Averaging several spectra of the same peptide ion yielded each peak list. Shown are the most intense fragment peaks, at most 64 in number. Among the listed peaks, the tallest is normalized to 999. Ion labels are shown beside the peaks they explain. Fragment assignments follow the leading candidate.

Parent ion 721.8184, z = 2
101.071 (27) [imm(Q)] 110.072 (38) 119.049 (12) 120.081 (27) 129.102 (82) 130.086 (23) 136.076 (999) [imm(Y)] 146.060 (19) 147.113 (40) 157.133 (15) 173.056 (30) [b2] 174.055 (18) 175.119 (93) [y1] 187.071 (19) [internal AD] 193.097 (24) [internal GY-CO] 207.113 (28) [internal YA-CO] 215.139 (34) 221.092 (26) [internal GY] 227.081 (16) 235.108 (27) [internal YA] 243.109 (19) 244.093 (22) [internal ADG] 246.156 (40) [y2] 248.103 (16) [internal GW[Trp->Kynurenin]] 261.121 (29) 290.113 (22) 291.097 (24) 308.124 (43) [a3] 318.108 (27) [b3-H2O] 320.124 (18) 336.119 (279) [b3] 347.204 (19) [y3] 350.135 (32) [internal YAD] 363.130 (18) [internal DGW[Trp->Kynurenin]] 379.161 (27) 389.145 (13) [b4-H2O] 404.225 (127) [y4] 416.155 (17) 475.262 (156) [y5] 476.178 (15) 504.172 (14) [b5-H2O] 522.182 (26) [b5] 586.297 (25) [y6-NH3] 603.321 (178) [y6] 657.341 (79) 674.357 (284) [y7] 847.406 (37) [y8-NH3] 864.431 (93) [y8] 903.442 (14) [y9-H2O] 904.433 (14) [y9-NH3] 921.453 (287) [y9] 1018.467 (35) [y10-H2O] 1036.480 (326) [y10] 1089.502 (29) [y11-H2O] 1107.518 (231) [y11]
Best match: DGYADGW[Trp->Kynurenin]AQAGTAR
Estimated confidence: 0.99
Mods: oxidation to kynurenine on W7; Calculated mass: 1441.6222 Da; Explained intensity: 86%; Stretches of unproven order: D1-G2

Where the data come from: The origin of the sample is Escherichia coli. Dissociation method: HCD.